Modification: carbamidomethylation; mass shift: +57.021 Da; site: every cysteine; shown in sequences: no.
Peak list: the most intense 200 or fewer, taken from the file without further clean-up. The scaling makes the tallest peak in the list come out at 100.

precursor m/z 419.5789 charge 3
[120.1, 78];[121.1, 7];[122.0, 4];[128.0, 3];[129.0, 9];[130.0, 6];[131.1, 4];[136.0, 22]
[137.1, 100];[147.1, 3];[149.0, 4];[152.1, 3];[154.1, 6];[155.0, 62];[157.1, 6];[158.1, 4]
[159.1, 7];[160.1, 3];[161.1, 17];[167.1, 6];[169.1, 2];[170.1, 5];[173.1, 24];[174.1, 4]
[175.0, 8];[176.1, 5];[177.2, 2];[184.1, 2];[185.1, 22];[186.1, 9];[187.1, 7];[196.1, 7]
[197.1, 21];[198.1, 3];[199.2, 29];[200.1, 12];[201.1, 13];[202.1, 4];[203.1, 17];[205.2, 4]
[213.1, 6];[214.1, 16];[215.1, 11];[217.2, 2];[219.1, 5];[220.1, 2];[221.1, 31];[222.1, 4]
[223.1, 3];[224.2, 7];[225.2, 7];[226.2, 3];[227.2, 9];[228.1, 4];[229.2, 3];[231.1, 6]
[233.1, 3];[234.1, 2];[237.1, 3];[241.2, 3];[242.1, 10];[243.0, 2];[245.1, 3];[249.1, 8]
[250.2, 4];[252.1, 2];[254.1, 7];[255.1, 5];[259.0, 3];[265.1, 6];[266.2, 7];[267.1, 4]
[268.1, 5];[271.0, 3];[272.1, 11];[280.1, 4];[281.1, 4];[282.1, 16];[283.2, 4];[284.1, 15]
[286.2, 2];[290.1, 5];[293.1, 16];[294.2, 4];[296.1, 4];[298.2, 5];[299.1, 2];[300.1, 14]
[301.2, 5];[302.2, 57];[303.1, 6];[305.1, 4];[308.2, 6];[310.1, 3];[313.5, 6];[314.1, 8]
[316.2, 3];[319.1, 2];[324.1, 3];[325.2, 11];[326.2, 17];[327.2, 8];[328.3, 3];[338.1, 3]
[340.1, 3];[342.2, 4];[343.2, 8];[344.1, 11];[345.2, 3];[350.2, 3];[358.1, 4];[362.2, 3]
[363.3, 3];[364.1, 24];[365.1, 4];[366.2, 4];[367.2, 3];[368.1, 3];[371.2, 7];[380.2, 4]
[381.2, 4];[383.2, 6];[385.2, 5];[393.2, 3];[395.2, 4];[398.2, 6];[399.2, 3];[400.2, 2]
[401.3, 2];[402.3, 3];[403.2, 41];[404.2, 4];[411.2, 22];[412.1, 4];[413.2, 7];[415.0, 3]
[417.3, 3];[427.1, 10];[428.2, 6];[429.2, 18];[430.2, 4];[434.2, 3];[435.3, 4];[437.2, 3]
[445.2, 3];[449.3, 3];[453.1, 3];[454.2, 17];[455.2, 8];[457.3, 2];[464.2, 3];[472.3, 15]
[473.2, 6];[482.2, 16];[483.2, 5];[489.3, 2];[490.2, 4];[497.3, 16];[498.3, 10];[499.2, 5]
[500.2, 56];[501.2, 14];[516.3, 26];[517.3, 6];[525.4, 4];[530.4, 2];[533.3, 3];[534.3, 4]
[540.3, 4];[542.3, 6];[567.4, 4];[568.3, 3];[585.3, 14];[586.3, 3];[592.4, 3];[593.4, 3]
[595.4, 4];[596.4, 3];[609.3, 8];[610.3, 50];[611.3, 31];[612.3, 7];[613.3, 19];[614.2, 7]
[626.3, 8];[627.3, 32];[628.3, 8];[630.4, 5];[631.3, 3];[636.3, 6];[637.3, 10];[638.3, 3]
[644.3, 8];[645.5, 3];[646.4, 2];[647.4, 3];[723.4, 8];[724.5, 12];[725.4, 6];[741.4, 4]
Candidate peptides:
- K(+8)YEAIQLTFK(+8) (99%)
Modified residues: a heavy SILAC label on K1 and a heavy SILAC label on K10 | Elemental formula: C47[13C]12H93N9[15N]4O16 | Monoisotopic mass: 1255.7147 Da | Intensity explained: 35% | Protein match: Structural maintenance of chromosomes protein 3 (SMC3, Q9UQE7) | Protein's organism: Homo sapiens | Residues the ladder does not order: K1-Y2
Ions assigned: 155.0 y1 +K(+8), 302.2 y2 +F, 403.2 y3 +T, 516.3 y4 +L, 644.3 y5 +Q, 300.1 b2 +K(+8)Y, 429.2 b3 +E, 500.2 b4 +A, 613.3 b5 +I, 741.4 b6 +Q, 137.1 y1-H2O, 284.1 y2-H2O, 282.1 b2-H2O, 411.2 b3-H2O, 482.2 b4-H2O, 723.4 b6-H2O, 272.1 a2, 120.1 imm(F), 136.0 imm(Y), 404.2 y3 M+1, 412.1 b3-H2O M+1, 430.2 b3 M+1, 501.2 b4 M+1, 517.3 y4 M+1, 614.2 b5 M+1, 645.5 y5 M+1

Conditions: Sample species: Homo sapiens. The peptides were measured on Orbitrap Fusion. Fragment tolerance: 0.5 m/z.